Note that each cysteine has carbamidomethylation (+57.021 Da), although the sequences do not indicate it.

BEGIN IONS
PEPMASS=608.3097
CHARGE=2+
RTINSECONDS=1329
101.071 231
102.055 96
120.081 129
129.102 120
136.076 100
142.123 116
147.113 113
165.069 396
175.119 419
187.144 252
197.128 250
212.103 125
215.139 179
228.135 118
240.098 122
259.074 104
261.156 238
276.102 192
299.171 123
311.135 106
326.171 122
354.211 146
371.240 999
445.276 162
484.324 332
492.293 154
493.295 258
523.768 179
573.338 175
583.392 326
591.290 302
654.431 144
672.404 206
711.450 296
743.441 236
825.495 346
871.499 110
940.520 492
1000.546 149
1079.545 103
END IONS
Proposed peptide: M[+15.9949]QDNGAVIPVR
Match confidence: 0.99
Modifications: oxidation on M1
Formula: C50H86N16O17S
Calculated mass: 1214.6078 Da
Intensity explained: 52%
Protein: S-adenosylmethionine synthase isoform type-1 (MAT1A, Q00266)
Position in protein: 189-199
Species: Homo sapiens
Residues whose order the peaks leave open: M1-Q2, P9-V10
Explained peaks: 175.12: y1; 371.24: y3; 484.32: y4; 583.39: y5; 654.43: y6; 711.45: y7; 825.50: y8; 940.52: y9; 276.10: b2; 354.21: y3-NH3; 212.10: b2-CH4SO; 259.07: b2-NH3; 197.13: internal PV; 228.14: internal GAV; 101.07: Imm-Q

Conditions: Source species: Homo sapiens. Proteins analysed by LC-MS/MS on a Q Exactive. Experimental condition: method: Q Exactive, LC-MS/MS. These are HCD spectra.